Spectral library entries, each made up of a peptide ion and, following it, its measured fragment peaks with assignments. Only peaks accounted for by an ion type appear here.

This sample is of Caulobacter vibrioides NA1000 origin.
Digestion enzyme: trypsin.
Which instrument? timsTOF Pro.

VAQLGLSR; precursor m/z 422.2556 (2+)
245.122 5 y2-NH3+
262.150 11 y2+
299.172 15 b3+
412.258 4 b4+
432.257 100 y4+
545.341 100 y5+
656.374 37 y6-NH3+
673.401 84 y6+
744.436 64 y7+
Probability: 99%

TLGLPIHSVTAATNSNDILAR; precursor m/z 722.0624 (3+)
272.160 42 b3+
357.253 14 a4+
359.238 17 y3+
385.244 11 b4+
472.324 15 y4+
510.300 10 b10++
534.302 9 PIHSV internal
587.355 23 y5+
635.351 17 PIHSVT internal
701.394 22 y6+
788.429 60 y7+
902.473 62 y8+
1001.572 13 b10-H2O+
1003.514 48 y9+
1056.539 19 y10-H2O+
1057.529 10 y10-NH3+
1074.550 17 y10+
1090.635 19 b11+
1161.666 24 b12+
1262.716 11 b13+
1761.915 41 y17-H2O+
1779.936 42 y17+
1893.032 14 y18+
1932.024 51 y19-H2O+
1950.043 100 y19+
Probability: 99%